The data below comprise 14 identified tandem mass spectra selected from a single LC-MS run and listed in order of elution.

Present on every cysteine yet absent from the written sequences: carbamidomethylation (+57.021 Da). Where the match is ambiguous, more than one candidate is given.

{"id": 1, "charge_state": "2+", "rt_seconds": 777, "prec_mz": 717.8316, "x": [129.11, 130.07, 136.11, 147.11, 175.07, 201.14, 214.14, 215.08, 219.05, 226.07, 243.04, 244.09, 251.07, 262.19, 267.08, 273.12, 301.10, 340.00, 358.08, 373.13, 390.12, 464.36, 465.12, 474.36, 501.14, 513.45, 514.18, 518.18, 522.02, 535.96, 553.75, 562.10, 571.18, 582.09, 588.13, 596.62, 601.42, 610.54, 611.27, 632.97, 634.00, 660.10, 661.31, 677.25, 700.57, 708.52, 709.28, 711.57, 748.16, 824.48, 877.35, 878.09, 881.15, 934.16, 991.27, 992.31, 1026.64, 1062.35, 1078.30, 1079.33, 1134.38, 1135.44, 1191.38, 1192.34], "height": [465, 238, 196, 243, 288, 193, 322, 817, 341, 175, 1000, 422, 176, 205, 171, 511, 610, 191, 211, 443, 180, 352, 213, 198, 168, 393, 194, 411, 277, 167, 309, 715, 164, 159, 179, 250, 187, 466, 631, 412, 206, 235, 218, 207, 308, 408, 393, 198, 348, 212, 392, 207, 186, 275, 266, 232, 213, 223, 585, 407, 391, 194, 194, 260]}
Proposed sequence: HYTVLCGCAPEK
Conf.: probable
Alternatives: none in contention
Modifications: only the fixed ones
Precursor mass error: +3.8 ppm
Intensity explained: 22%
Cleavages seen: 5 of 11
Source protein: Lysine-specific demethylase 5 (Kdm5, Q9VMJ7)
Marked peaks:
- y1, 147.11
- y3, 373.13
- y8, 934.16
- y10, 1134.38
- b2, 301.10
- b4, 501.14
- b8, 991.27
- b9, 1062.35
- y1-H2O, 129.11
- a2, 273.12
- parent-H2O^2+, 708.52
- Imm-Y, 136.11
- y10 13C, 1135.44

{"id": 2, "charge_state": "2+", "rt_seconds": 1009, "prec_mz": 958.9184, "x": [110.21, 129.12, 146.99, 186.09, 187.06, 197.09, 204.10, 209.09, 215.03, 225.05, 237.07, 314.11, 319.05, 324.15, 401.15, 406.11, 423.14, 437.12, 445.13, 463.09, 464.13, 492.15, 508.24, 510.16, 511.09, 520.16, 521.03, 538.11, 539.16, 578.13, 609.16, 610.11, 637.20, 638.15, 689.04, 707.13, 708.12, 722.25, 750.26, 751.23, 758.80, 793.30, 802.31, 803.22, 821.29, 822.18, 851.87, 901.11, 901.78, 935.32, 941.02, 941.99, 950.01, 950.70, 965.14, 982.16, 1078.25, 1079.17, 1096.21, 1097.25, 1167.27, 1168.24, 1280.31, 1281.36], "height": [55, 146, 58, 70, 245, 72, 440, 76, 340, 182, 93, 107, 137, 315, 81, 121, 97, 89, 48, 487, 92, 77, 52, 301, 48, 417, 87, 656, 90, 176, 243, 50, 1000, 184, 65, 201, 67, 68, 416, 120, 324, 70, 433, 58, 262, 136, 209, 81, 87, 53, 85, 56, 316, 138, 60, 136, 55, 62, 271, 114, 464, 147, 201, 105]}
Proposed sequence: DVVSHVIANCDEDGSDGK
Conf.: confident
Alternatives: none in contention
Modifications: only the fixed ones
Precursor mass error: +0.2 ppm
Intensity explained: 85%
Cleavages seen: 17 of 17
Source protein: Integrator complex subunit 2 (IntS2, Q9VX31)
Marked peaks:
- y1, 146.99
- y2, 204.10
- y3, 319.05
- y4, 406.11
- y5, 463.09
- y6, 578.13
- y7, 707.13
- y8, 822.18
- y9, 982.16
- y10, 1096.21
- y11, 1167.27
- y12, 1280.31
- y14^2+, 758.80
- y15^2+, 802.31
- y16^2+, 851.87
- y17^2+, 901.78
- b2, 215.03
- b3, 314.11
- b4, 401.15
- b5, 538.11
- b6, 637.20
- b7, 750.26
- b8, 821.29
- b9, 935.32
- y2-H2O, 186.09
- y5-H2O, 445.13
- y7-H2O, 689.04
- y9-NH3, 965.14
- y10-H2O, 1078.25
- y10-NH3, 1079.17
- b2-H2O, 197.09
- b5-H2O, 520.16
- a5, 510.16
- a6, 609.16
- a7, 722.25
- a8, 793.30
- a2 or y2-NH3, 187.06
- parent-H2O^2+, 950.01
- y5 13C, 464.13
- b5-H2O 13C, 521.03
- b5 13C, 539.16
- b6 13C, 638.15
- y7 13C, 708.12
- b7 13C, 751.23
- y10 13C, 1097.25
- y11 13C, 1168.24
- y12 13C, 1281.36

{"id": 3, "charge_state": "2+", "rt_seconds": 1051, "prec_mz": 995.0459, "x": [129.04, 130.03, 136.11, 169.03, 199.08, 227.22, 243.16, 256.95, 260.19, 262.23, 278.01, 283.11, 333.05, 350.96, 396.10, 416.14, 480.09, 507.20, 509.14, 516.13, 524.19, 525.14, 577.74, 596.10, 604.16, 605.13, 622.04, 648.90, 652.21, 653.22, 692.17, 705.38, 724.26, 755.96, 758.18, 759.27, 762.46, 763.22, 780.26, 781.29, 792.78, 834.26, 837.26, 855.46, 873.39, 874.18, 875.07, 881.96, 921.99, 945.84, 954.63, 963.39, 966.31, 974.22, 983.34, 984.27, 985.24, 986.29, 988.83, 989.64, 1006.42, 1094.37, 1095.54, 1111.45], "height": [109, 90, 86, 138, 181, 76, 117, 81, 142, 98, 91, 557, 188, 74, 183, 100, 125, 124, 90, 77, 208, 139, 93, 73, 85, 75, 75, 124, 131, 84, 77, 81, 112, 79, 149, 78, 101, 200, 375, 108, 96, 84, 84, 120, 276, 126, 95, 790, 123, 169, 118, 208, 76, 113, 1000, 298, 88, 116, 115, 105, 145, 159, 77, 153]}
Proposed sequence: IIPANLQQQPQNQQQIK
Conf.: confident
Alternatives: none in contention
Modifications: none
Precursor mass error: -1.5 ppm
Intensity explained: 36%
Cleavages seen: 8 of 16
Source protein: PAX-interacting protein 1 (Ptip, Q9VUB7)
Marked peaks:
- y2, 260.19
- y4, 516.13
- y6, 758.18
- y8, 983.34
- y9, 1111.45
- y15^2+, 881.96
- b2, 227.22
- b5, 509.14
- b6, 622.04
- b9, 1006.42
- y1-H2O, 129.04
- y8-NH3, 966.31
- b6-H2O, 604.16
- a2, 199.08
- y6 13C, 759.27
- y8 13C, 984.27

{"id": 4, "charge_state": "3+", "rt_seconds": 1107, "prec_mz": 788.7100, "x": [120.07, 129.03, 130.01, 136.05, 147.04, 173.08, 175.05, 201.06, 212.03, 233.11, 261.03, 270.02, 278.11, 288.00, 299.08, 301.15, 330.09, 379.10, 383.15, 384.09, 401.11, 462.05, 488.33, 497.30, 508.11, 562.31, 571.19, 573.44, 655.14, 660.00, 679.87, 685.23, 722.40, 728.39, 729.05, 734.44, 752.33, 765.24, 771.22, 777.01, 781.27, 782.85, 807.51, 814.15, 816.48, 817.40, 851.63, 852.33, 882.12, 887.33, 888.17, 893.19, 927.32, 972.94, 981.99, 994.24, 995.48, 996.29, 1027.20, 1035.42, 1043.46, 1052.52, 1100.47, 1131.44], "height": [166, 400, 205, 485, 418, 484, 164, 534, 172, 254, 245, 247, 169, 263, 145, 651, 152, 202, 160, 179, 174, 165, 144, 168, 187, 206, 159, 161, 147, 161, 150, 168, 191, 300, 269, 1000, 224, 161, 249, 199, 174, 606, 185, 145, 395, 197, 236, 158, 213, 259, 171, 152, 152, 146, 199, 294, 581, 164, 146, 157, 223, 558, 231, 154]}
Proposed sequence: YPNSEAAQLATSHTQSAVETMK
Conf.: confident
Alternatives: none in contention
Modifications: none
Precursor mass error: +0.8 ppm
Intensity explained: 45%
Cleavages seen: 16 of 21
Source protein: ATP-dependent RNA helicase (cg9143, Q6NQY9)
Marked peaks:
- y1, 147.04
- y2, 278.11
- y3, 379.10
- y4, 508.11
- y7, 765.24
- y7^2+, 383.15
- y8, 893.19
- y9, 994.24
- y10, 1131.44
- y14^2+, 752.33
- y15^2+, 816.48
- y16^2+, 852.33
- y17^2+, 887.33
- y19^2+, 995.48
- y20^2+, 1052.52
- y21^3+, 734.44
- b2, 261.03
- b4, 462.05
- y1-H2O, 129.03
- a2, 233.11
- parent-H2O^3+, 782.85
- Imm-Y, 136.05

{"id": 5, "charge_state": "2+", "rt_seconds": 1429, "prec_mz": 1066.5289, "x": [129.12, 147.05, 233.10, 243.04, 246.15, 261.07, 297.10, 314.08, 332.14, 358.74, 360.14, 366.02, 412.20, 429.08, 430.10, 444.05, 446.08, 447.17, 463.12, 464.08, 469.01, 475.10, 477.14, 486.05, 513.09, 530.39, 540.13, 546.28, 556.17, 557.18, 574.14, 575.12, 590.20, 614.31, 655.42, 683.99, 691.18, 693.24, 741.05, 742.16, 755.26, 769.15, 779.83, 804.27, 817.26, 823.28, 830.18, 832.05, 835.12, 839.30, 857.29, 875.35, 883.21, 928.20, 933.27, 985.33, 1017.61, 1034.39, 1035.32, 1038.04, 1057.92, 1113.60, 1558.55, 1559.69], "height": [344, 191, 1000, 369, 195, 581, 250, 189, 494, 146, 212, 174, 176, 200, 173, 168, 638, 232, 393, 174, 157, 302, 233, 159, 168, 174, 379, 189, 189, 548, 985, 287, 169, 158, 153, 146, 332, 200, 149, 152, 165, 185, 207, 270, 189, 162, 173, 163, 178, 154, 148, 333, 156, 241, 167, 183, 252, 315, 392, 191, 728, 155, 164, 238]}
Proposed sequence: PYANQPSVQITELTDDNVK
Conf.: confident
Alternatives: none in contention
Modifications: none
Precursor mass error: -0.0 ppm
Intensity explained: 53%
Cleavages seen: 15 of 18
Source protein: DNA-directed RNA polymerase II subunit RPB3 (Polr2C, O97183)
Marked peaks:
- y1, 147.05
- y2, 246.15
- y3, 360.14
- y4, 475.10
- y5, 590.20
- y6, 691.18
- y7, 804.27
- y8, 933.27
- y9, 1034.39
- y14, 1558.55
- y14^2+, 779.83
- b2, 261.07
- b3, 332.14
- b4, 446.08
- b5, 574.14
- b8, 857.29
- b9, 985.33
- y1-H2O, 129.12
- b2-H2O, 243.04
- b3-H2O, 314.08
- b4-NH3, 429.08
- b5-H2O, 556.17
- b5-NH3, 557.18
- b8-H2O, 839.30
- a2, 233.10
- b4 13C, 447.17
- b5 13C, 575.12

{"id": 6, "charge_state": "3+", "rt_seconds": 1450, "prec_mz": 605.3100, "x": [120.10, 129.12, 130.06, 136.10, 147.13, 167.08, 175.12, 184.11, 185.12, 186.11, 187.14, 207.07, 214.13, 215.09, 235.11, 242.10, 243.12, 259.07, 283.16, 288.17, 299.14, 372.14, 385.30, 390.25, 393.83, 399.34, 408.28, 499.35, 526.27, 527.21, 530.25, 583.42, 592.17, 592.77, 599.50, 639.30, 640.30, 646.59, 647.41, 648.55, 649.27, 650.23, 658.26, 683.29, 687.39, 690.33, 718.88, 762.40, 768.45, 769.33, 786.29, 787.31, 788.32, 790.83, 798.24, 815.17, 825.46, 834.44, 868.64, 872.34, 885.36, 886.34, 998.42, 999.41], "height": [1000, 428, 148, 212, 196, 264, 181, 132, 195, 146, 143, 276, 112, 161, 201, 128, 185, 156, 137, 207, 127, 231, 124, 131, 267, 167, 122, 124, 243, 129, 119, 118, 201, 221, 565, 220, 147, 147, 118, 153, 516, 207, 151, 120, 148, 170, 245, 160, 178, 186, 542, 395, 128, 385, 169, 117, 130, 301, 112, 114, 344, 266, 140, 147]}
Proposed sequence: QMEELGQLVHPEYLK
Conf.: confident
Alternatives: none in contention
Modifications: none
Precursor mass error: +0.1 ppm
Intensity explained: 32%
Cleavages seen: 6 of 14
Marked peaks:
- y1, 147.13
- y5, 649.27
- y6, 786.29
- y6^2+, 393.83
- y7, 885.36
- y8, 998.42
- y10^2+, 592.17
- b14^2+, 834.44
- y1-H2O, 129.12
- y2-H2O or b2-H2O, 242.10
- y2-NH3 or b2-NH3, 243.12
- b10^2+ or y10-H2O^2+, 583.42
- parent-H2O^3+, 599.50
- Imm-Y, 136.10
- y5 13C, 650.23

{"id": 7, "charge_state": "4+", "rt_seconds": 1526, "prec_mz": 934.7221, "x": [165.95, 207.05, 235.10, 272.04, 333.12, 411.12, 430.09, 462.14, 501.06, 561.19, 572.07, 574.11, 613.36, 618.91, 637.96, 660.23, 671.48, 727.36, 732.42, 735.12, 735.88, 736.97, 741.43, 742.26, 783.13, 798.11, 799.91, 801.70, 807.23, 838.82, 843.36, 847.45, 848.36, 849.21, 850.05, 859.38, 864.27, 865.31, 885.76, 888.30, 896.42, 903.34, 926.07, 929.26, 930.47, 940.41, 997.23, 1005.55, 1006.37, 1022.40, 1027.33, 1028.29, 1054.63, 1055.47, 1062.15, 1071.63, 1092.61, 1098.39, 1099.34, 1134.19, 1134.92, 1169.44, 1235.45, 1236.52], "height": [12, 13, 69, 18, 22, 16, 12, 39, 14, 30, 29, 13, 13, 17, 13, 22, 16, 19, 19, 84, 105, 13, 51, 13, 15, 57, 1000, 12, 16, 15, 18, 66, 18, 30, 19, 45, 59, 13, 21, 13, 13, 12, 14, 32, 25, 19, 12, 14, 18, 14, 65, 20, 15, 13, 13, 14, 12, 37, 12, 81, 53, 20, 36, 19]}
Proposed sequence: RVEIVSDEEDATHIVYPVVDPHPDEYARPIFK
Conf.: probable
Alternatives: none in contention
Modifications: none
Precursor mass error: +0.3 ppm
Intensity explained: 16%
Cleavages seen: 6 of 31
Source protein: Brahma associated protein 155 kDa (mor, Q9VF03)
Marked peaks:
- y5, 660.23
- y10, 1235.45
- y12^2+, 735.12
- b13^2+, 741.43
- b15^2+, 847.45
- b18^2+, 1027.33
- b20^2+, 1134.19
- y10 13C, 1236.52

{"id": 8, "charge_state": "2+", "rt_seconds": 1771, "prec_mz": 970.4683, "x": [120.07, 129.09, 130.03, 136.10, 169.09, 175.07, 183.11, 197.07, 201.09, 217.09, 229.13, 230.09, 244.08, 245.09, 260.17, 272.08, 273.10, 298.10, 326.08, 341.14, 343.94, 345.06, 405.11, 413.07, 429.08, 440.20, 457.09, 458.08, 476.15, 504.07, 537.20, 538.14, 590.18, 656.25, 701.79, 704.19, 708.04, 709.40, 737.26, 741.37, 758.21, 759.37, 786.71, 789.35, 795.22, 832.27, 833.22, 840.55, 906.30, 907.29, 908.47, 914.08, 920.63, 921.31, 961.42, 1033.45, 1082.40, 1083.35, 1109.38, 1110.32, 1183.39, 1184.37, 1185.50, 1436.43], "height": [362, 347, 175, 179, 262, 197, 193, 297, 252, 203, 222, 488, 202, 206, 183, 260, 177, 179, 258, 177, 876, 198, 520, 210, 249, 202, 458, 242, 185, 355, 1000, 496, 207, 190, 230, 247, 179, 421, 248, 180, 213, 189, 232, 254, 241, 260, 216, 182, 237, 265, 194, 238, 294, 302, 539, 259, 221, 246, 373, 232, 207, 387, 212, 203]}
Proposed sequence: VPFCPMVGSEVFSNEIK
Conf.: confident
Alternatives: none in contention
Modifications: only the fixed ones
Precursor mass error: +0.0 ppm
Intensity explained: 31%
Cleavages seen: 8 of 16
Source protein: RuvB-like helicase 1 (pont, Q9VH07)
Marked peaks:
- y2, 260.17
- y5, 590.18
- y6, 737.26
- y10, 1109.38
- y13, 1436.43
- y16^2+, 921.31
- b2, 197.07
- b3, 343.94
- b4, 504.07
- y1-H2O, 129.09
- b3-H2O, 326.08
- a2, 169.09
- a4, 476.15
- a6, 704.19
- parent-H2O^2+, 961.42
- Imm-F, 120.07
- y10 13C, 1110.32

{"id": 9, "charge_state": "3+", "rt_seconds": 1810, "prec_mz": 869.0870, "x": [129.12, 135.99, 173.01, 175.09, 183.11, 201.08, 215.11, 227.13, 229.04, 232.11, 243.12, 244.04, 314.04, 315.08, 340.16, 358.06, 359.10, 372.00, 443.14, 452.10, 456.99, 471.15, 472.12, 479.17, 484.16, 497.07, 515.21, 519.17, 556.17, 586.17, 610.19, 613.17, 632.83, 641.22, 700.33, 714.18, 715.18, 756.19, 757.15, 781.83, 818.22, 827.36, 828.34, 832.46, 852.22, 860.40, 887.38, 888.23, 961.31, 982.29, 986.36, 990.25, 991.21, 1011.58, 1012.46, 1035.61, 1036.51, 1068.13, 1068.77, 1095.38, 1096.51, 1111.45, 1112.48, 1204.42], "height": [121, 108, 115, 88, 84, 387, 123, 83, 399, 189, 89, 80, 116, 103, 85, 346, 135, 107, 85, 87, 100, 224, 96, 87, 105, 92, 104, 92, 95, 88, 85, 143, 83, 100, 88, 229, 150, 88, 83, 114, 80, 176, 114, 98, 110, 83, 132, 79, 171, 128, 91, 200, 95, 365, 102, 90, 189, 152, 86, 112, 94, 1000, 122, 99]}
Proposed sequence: VEELITEQCLADTLYLTEHDGR
Conf.: confident
Alternatives: none in contention
Modifications: only the fixed ones
Precursor mass error: +0.5 ppm
Intensity explained: 42%
Cleavages seen: 14 of 21
Source protein: Set1/Ash2 histone methyltransferase complex subunit ASH2 (ash2, Q94545)
Marked peaks:
- y1, 175.09
- y2, 232.11
- y4, 484.16
- y5, 613.17
- y6, 714.18
- y7, 827.36
- y8, 990.25
- y10, 1204.42
- y14^2+, 832.46
- y16^3+, 641.22
- y17^2+, 1011.58
- y18^2+, 1068.13
- b2, 229.04
- b3, 358.06
- b4, 471.15
- b3-H2O, 340.16
- a2, 201.08
- a4, 443.14
- Imm-Y, 135.99
- b4 13C, 472.12
- y7 13C, 828.34
- y8 13C, 991.21

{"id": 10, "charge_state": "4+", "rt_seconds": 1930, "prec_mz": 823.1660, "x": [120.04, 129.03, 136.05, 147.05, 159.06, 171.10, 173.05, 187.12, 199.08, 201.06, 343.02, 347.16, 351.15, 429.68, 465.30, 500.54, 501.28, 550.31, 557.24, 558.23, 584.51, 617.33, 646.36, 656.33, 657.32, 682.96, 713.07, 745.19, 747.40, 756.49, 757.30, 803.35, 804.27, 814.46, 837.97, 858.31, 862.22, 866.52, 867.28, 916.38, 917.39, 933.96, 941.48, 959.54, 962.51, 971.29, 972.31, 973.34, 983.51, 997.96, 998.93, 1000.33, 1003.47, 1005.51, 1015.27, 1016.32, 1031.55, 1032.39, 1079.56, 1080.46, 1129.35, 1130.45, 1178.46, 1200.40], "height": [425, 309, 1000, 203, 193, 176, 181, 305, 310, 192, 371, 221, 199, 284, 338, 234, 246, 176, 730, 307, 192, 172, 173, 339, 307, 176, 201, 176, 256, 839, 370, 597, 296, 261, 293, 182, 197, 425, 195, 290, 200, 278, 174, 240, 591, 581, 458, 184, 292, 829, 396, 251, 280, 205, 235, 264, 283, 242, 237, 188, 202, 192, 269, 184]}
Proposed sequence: GKYYAVNIPLRDGMDDDAYESIFVPIISK
Conf.: probable
Alternatives: none in contention
Modifications: none
Precursor mass error: -0.8 ppm
Intensity explained: 37%
Cleavages seen: 10 of 28
Marked peaks:
- y1, 147.05
- y3, 347.16
- y5, 557.24
- y6, 656.33
- y7, 803.35
- y8, 916.38
- y9, 1003.47
- b17^2+, 962.51
- b18^2+, 997.96
- b19^2+, 1079.56
- y1-H2O, 129.03
- y17-H2O^2+, 941.48
- b21-H2O^2+, 1178.46
- Imm-F, 120.04
- Imm-Y, 136.05
- y5 13C, 558.23
- y7 13C, 804.27
- y8 13C, 917.39

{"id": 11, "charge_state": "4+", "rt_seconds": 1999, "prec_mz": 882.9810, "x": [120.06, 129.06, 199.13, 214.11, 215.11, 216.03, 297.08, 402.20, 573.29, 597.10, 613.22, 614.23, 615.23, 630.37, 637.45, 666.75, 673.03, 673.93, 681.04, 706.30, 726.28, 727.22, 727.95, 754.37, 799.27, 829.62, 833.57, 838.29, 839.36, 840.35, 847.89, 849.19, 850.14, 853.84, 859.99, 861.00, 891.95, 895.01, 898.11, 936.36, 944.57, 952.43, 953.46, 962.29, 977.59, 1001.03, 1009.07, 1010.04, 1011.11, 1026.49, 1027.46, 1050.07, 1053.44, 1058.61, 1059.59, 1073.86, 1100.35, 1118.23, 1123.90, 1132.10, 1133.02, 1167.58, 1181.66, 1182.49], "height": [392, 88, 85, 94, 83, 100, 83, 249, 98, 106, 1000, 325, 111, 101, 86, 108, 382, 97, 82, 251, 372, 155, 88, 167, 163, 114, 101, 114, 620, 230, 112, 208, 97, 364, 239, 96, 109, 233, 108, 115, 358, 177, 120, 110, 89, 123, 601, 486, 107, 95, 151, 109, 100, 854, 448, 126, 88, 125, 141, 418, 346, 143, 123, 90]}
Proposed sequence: QICSSVRPVHPVM(+15.99)PALVEVFVNTLIIPNPTGK
Conf.: confident
Alternatives: none in contention
Modifications: oxidation on M13
Precursor mass error: -1.3 ppm
Intensity explained: 58%
Cleavages seen: 16 of 31
Source protein: Integrator complex subunit 2 (IntS2, Q9VX31)
Marked peaks:
- y4, 402.20
- y6, 613.22
- y7, 726.28
- y8, 839.36
- y9, 952.43
- y10, 1053.44
- y11, 1167.58
- b9, 1027.46
- b12^2+, 681.04
- b13^2+, 754.37
- b15^2+, 838.29
- b16^2+, 895.01
- b17^2+, 944.57
- b18^2+, 1009.07
- b18^3+, 673.03
- b19^2+, 1058.61
- b20^2+, 1132.10
- b21^2+, 1181.66
- b23^3+, 859.99
- a2, 214.11
- Imm-F, 120.06
- y6 13C, 614.23
- y7 13C, 727.22
- y8 13C, 840.35
- y9 13C, 953.46

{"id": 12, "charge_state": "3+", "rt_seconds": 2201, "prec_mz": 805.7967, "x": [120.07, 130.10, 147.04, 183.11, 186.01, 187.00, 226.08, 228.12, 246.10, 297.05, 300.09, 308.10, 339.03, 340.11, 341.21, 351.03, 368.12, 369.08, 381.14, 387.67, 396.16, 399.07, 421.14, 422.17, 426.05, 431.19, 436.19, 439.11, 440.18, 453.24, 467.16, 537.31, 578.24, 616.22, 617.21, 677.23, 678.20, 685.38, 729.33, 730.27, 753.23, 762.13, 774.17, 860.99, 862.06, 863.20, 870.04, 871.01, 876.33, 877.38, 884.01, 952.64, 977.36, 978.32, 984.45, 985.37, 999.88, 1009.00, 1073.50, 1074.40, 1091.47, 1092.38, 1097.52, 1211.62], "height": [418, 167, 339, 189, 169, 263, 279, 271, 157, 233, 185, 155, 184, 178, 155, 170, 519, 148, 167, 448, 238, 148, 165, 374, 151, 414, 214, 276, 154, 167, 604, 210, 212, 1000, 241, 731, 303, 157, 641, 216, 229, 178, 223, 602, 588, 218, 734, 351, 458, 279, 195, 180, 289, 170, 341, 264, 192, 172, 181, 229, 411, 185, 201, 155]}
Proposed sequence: VAGPAAPLPPIIGGLNTFLGQGQVK
Conf.: confident
Alternatives: none in contention
Modifications: none
Precursor mass error: -0.1 ppm
Intensity explained: 58%
Cleavages seen: 16 of 24
Source protein: FI22004p1 (cg7879, Q9W0D6)
Marked peaks:
- y1, 147.04
- y2, 246.10
- y4, 431.19
- y6, 616.22
- y7, 729.33
- y8, 876.33
- y9, 977.36
- y10, 1091.47
- y17^2+, 870.04
- b5, 396.16
- b6, 467.16
- b8, 677.23
- b9^2+, 387.67
- b11, 984.45
- b12, 1097.52
- b13^2+, 578.24
- b14, 1211.62
- y10-H2O, 1073.50
- a4, 297.05
- a5, 368.12
- b3 or y2-H2O, 228.12
- Imm-F, 120.07
- y6 13C, 617.21
- b8 13C, 678.20
- y7 13C, 730.27
- y8 13C, 877.38
- y9 13C, 978.32
- b11 13C, 985.37
- y10 13C, 1092.38

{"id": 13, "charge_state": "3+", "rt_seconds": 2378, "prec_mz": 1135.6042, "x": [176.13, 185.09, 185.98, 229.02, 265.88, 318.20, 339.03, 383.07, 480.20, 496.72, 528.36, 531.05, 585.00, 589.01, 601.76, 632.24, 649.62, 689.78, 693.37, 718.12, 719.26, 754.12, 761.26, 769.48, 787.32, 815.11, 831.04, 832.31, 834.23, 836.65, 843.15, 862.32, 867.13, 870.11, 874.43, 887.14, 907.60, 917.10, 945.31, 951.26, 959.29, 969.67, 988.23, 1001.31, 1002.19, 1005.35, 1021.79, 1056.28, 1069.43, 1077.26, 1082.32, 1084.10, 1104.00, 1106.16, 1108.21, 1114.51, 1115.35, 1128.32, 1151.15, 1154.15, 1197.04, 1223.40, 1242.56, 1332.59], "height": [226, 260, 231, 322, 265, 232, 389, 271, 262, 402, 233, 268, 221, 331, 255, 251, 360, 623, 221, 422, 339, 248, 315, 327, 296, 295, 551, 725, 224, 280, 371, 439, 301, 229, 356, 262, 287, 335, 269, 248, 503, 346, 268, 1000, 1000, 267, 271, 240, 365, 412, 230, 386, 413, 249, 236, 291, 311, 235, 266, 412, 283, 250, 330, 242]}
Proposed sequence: LVSDTGEEAGPPIDLPAGITTQQLGLICNALLK
Conf.: probable
Alternatives: none in contention
Modifications: only the fixed ones
Precursor mass error: -0.0 ppm
Intensity explained: 27%
Cleavages seen: 8 of 32
Source protein: Protein Notchless (Nle, Q9VPR4)
Marked peaks:
- y6, 718.12
- y9, 1001.31
- y10, 1114.51
- y11, 1242.56
- y23^2+, 1223.40
- b10, 959.29
- b10^2+, 480.20
- b11, 1056.28
- b17^2+, 832.31
- b19^2+, 917.10
- b22^2+, 1082.32
- b16-H2O^2+ or y14^2+, 787.32
- b8 or y7, 831.04
- y17^2+ or b19-H2O^2+, 907.60

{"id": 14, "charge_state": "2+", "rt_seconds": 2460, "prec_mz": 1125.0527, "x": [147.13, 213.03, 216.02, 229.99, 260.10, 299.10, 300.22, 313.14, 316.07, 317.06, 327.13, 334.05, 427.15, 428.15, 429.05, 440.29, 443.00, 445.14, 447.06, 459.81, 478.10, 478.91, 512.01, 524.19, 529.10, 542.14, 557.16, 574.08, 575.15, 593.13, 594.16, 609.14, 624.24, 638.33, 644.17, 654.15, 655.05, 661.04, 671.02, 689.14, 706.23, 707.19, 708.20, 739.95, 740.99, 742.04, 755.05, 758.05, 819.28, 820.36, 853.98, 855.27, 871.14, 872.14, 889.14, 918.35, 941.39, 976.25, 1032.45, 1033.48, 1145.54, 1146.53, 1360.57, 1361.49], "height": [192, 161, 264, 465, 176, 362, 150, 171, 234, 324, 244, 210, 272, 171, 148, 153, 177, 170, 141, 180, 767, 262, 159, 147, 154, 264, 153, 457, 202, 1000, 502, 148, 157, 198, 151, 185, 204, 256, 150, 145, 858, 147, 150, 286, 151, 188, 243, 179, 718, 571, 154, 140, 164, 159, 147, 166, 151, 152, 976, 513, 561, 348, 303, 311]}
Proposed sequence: DNSQEDSLSQINVLIDSMIK
Conf.: confident
Alternatives: none in contention
Modifications: none
Precursor mass error: +0.7 ppm
Intensity explained: 60%
Cleavages seen: 16 of 19
Marked peaks:
- y1, 147.13
- y2, 260.10
- y4, 478.10
- y5, 593.13
- y6, 706.23
- y7, 819.28
- y8, 918.35
- y9, 1032.45
- y10, 1145.54
- y12, 1360.57
- b2, 229.99
- b3, 317.06
- b4, 445.14
- b5, 574.08
- b6, 689.14
- b8, 889.14
- b9, 976.25
- b2-NH3, 213.03
- b5-NH3, 557.16
- b6-H2O, 671.02
- b7-H2O, 758.05
- b8-H2O, 871.14
- a6, 661.04
- y4 13C, 478.91
- y5 13C, 594.16
- y6 13C, 707.19
- y9 13C, 1033.48
- y10 13C, 1146.53
- y12 13C, 1361.49

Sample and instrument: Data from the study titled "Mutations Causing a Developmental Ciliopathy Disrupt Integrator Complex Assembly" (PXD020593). The study covers Drosophila melanogaster and Homo sapiens. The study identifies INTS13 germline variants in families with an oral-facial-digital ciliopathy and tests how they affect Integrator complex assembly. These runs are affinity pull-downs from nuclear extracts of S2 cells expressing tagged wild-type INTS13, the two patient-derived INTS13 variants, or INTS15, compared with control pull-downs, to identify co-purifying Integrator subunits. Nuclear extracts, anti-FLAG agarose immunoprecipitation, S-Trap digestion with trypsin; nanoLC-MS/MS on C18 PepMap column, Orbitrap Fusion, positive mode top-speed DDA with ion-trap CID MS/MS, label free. Conditions of this sample: strain: S2. The proteins had been digested by trypsin. Analysis was carried out on Orbitrap Fusion. Expect fragment mass errors of up to 0.5 m/z.